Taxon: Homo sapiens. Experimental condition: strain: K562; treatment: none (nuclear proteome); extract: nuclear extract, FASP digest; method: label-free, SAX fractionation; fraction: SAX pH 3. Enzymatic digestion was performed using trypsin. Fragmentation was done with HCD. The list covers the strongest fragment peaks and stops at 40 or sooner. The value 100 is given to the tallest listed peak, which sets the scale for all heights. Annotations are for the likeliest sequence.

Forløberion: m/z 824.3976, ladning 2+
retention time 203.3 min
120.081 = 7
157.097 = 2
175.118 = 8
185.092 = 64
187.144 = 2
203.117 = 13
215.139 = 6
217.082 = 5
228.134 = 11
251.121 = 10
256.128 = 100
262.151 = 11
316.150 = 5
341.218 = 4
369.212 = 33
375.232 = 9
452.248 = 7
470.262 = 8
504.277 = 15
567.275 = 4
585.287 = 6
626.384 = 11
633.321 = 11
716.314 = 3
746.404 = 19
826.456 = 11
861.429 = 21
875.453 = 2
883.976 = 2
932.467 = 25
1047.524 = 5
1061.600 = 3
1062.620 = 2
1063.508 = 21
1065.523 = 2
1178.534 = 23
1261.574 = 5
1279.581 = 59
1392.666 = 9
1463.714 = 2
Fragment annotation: 157.097 is a2, 175.118 is y1, 185.092 is b2, 187.144 is int. IT-28, 215.139 is int. IT, 217.082 is int. TD, 228.134 is a3, 256.128 is b3, 262.151 is y2, 341.218 is a4, 369.212 is b4, 375.232 is y3, 452.248 is b5-18, 470.262 is b5, 504.277 is y4, 567.275 is b6-18, 585.287 is b6, 633.321 is y5, 746.404 is y6, 861.429 is y7, 932.467 is y8, 1063.508 is y9, 1178.534 is y10, 1261.574 is y11-18, 1279.581 is y11, 1392.666 is y12, 1463.714 is y13
First choice: (+42.01)-AAAITDMADLEELSR (confident)
Formula: C68H114N18O27S
Calculated mass: 1646.7822 Da
Mass error: -0.9 ppm
Intensity explained: 86%
Bonds covered: 13 of 14
Protein match: Zinc finger protein AEBP2 (AEBP2, Q6ZN18)
Taxon: Homo sapiens